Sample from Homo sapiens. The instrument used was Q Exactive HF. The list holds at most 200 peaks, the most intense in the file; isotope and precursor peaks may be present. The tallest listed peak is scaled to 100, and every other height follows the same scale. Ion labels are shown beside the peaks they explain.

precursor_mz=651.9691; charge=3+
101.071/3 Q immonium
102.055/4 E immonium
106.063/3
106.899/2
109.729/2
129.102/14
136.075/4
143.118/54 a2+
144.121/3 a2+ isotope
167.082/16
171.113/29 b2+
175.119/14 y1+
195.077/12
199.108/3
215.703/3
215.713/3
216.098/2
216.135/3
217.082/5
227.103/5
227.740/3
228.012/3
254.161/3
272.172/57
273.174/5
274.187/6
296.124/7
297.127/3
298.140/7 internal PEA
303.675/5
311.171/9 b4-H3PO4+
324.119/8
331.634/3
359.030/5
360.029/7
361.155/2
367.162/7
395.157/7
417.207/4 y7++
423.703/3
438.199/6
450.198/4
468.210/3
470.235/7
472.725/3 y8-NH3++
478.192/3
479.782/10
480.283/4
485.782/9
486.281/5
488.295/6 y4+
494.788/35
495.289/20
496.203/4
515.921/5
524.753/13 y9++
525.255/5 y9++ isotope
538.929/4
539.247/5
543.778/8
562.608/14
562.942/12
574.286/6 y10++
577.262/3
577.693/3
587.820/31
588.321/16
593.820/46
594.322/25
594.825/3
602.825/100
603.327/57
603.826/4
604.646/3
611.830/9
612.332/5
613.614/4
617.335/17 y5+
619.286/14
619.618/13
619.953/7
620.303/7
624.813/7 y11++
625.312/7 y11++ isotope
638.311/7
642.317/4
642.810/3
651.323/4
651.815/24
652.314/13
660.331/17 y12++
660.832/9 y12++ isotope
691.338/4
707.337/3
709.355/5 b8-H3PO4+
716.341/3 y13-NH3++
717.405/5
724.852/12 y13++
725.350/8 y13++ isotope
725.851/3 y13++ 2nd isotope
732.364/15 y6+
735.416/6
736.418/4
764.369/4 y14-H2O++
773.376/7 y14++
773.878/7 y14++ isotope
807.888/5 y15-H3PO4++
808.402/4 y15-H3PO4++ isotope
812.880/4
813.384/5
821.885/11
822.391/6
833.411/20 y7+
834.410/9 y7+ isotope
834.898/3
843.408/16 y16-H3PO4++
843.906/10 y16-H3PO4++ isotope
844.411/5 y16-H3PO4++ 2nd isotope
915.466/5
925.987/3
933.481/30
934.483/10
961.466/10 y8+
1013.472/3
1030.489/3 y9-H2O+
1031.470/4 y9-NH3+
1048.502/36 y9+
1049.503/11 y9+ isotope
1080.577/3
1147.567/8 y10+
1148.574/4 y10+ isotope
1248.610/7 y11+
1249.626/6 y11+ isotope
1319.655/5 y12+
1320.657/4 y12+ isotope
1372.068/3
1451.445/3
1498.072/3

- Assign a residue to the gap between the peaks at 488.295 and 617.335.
  The residue mass of glutamate (E) is 129.043, which matches the gap of 129.040.

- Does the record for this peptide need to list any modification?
  Yes, it carries phosphorylation on S4.

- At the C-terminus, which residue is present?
  R, arginine.

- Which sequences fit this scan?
  AVAS(+79.97)PEATVSQTDENKAR 99%